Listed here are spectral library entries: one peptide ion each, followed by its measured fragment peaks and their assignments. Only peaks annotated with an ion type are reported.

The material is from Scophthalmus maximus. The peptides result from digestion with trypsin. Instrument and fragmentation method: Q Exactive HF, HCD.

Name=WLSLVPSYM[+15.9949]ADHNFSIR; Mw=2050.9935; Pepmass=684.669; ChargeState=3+
Ion m/z	RA	annotation
110.072	6	imm. H
120.081	36	imm. F
136.076	18	imm. Y
159.091	30	imm. W
173.129	6	int. LS-CO
175.119	11	y1
201.124	16	int. LS
272.177	46	a2
300.173	15	b2
369.195	6	b3-H2O
635.285	7	y10++
678.815	10	y11++
695.335	29	y12-CH4SO++
718.333	6	y12-H2O++
727.329	100	y12++
773.401	8	y6
776.867	16	y13++
777.368	17	y13++ isotope
876.924	7	y15++
888.431	10	y7
1453.663	16	y12
$$$$
Match probability: 99%

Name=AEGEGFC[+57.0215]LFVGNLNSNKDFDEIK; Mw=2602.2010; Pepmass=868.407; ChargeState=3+
Ion m/z	RA	annotation
120.081	45	imm. F
130.087	41	y1-NH3
147.113	63	y1
173.092	100	a2
201.088	82	b2
258.110	44	b3
260.197	27	y2
504.266	32	y4
747.361	54	y13++
747.867	71	y13++ isotope
766.365	36	y6
796.899	47	y14++
926.975	47	y16++
1006.995	94	y17++
1008.512	31	y8
1080.544	28	y18++
1100.542	30	y19-NH3++
1109.028	65	y19++
1202.064	30	y21++
1202.563	60	y21++ isotope
1493.748	67	y13
$$$$
Match probability: 99%

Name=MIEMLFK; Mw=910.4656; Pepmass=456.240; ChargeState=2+
Ion m/z	RA	annotation
120.081	100	imm. F
129.102	17	y1-H2O
147.113	15	y1
217.136	67	a2
294.182	22	y2
374.174	12	b3
538.307	13	y4
649.343	12	y5-H2O
667.342	44	y5
780.422	16	y6
$$$$
Match probability: 98%

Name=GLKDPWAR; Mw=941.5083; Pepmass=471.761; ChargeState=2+
Ion m/z	RA	annotation
143.118	36	a2
158.092	2	y1-NH3
171.113	7	b2
175.119	11	y1
199.107	4	b4-NH3++
246.157	2	y2
265.148	3	y4++
299.208	2	b3
341.182	4	int. KDP
378.194	5	y6-NH3++
386.709	20	y6++
396.226	3	b4-H2O
414.235	18	b4
432.236	2	y3
443.251	3	y7++
463.253	2	prec-NH3++
512.263	3	y4-NH3
529.288	100	y4
644.315	35	y5
772.410	20	y6
$$$$
Match probability: 99%

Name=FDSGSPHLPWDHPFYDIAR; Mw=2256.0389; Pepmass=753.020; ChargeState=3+
Ion m/z	RA	annotation
110.071	49	imm. H
120.081	69	imm. F
136.076	14	imm. Y
159.092	9	imm. W
175.119	18	y1
217.132	7	int. PF-CO
235.119	41	int. PH
245.126	6	int. PF
251.148	6	int. HL
263.102	24	b2
348.203	12	int. PHL
350.132	7	b3
359.240	23	y3
399.163	5	int. PWD
441.230	39	y7++
466.196	6	a5
476.175	5	b5-H2O
494.182	5	b5
500.748	5	y8-H2O++
509.760	10	y8++
637.331	25	y5
660.303	9	y10++
665.657	36	y17+++
688.804	11	b12++
699.824	5	y11-H2O++
703.996	10	y18+++
704.330	18	y18+++ isotope
708.838	63	y11++
728.295	12	b7
747.017	20	prec-H2O+++
765.382	20	y12++
784.396	22	y6
813.386	11	a8
823.369	6	b8-H2O
833.908	10	y13++
834.412	12	y13++ isotope
841.383	30	b8
881.451	100	y7
954.464	8	y16++
997.977	24	y17++
1018.510	22	y8
1133.537	9	y9
1239.545	18	b11
1376.610	9	b12
1416.672	42	y11
$$$$
Match probability: 99%